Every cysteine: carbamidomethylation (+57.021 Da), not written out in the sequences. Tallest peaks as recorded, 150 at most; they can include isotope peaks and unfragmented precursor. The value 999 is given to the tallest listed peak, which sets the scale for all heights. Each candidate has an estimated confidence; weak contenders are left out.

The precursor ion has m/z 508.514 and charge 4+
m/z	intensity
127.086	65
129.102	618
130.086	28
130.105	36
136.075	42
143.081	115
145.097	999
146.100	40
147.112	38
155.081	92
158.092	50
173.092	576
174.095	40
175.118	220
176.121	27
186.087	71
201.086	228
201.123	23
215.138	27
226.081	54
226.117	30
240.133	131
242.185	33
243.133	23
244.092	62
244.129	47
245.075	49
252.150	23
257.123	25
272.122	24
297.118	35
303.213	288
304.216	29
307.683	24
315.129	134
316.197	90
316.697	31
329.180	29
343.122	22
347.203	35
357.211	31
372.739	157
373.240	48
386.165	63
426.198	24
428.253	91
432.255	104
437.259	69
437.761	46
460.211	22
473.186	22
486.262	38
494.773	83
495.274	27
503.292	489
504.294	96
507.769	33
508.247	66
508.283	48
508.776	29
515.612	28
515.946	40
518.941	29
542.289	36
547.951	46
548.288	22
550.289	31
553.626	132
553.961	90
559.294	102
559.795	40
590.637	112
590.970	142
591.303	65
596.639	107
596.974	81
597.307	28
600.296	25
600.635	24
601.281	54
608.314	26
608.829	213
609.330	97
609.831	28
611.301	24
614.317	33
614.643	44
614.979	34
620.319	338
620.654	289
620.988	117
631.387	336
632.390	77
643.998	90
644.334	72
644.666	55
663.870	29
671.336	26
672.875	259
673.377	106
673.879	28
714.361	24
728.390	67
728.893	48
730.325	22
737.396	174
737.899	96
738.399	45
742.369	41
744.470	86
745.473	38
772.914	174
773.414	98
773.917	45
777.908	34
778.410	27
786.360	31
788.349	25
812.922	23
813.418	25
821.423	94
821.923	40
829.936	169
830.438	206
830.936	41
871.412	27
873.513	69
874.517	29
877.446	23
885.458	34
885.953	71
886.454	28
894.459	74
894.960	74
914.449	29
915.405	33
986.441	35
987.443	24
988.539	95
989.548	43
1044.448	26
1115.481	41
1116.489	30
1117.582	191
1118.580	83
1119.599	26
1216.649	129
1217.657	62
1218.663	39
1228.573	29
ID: TAAENAEKVEDELKAEKR (99%)
PTMs: none
Monoisotopic mass: 2030.0280 Da
Intensity explained: 80%
Bond coverage: 17 of 17
Species: Homo sapiens
Neutral mass: 2030.027 Da
Residues whose order the peaks leave open: none
Fragment matches:
175.118 → y1
303.213 → y2
432.255 → y3
503.292 → y4
252.150 → y4^2
631.387 → y5
316.197 → y5^2
744.470 → y6
372.739 → y6^2
873.513 → y7
437.259 → y7^2
988.539 → y8
494.773 → y8^2
1117.582 → y9
559.294 → y9^2
1216.649 → y10
608.829 → y10^2
672.875 → y11^2
737.396 → y12^2
772.914 → y13^2
515.612 → y13^3
829.936 → y14^2
553.626 → y14^3
894.459 → y15^2
596.639 → y15^3
620.319 → y16^3
643.998 → y17^3
173.092 → b2
244.129 → b3
914.449 → b9
158.092 → y1-NH3
486.262 → y4-NH3
307.683 → y5-NH3^2
428.253 → y7-H2O^2
550.289 → y9-H2O^2
663.870 → y11-H2O^2
728.390 → y12-H2O^2
821.423 → y14-NH3^2
885.458 → y15-H2O^2
155.081 → b2-H2O
226.117 → b3-H2O
145.097 → a2
886.454 → a9
143.081 → AA internal
186.087 → NA internal
201.086 → AE internal
215.138 → EL-CO internal
226.081 → EN-H2O internal
242.185 → LK internal
243.133 → EL internal
244.092 → EN internal
245.075 → ED internal
272.122 → AAE internal
297.118 → AEN-H2O internal
315.129 → AEN internal
329.180 → AEK internal
357.211 → EKV internal
386.165 → AAEN internal
473.186 → VEDE internal
146.100 → a2 isotope
174.095 → b2 isotope
176.121 → y1 isotope
304.216 → y2 isotope
316.697 → y5^2 isotope
373.240 → y6^2 isotope
437.761 → y7^2 isotope
495.274 → y8^2 isotope
504.294 → y4 isotope
515.946 → y13^3 isotope
553.961 → y14^3 isotope
559.795 → y9^2 isotope
596.974 → y15^3 isotope
597.307 → y15^3 2nd isotope
609.330 → y10^2 isotope
609.831 → y10^2 2nd isotope
620.654 → y16^3 isotope
620.988 → y16^3 2nd isotope
632.390 → y5 isotope
644.334 → y17^3 isotope
644.666 → y17^3 2nd isotope
673.377 → y11^2 isotope
673.879 → y11^2 2nd isotope
728.893 → y12-H2O^2 isotope
737.899 → y12^2 isotope
738.399 → y12^2 2nd isotope
745.473 → y6 isotope
773.414 → y13^2 isotope
773.917 → y13^2 2nd isotope
821.923 → y14-NH3^2 isotope
830.438 → y14^2 isotope
830.936 → y14^2 2nd isotope
874.517 → y7 isotope
885.953 → y15-H2O^2 isotope
894.960 → y15^2 isotope
989.548 → y8 isotope
1118.580 → y9 isotope
1217.657 → y10 isotope
1218.663 → y10 2nd isotope

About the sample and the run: Sample origin: Homo sapiens. Sample details: clinical group: histologically normal; time: fetal; material: heart; extract: basic reversed-phase peptide fractionation; method: basic reversed-phase fractionation, LTQ Orbitrap Elite; fraction: 17. Proteolysis: trypsin. Peptides were fragmented with HCD.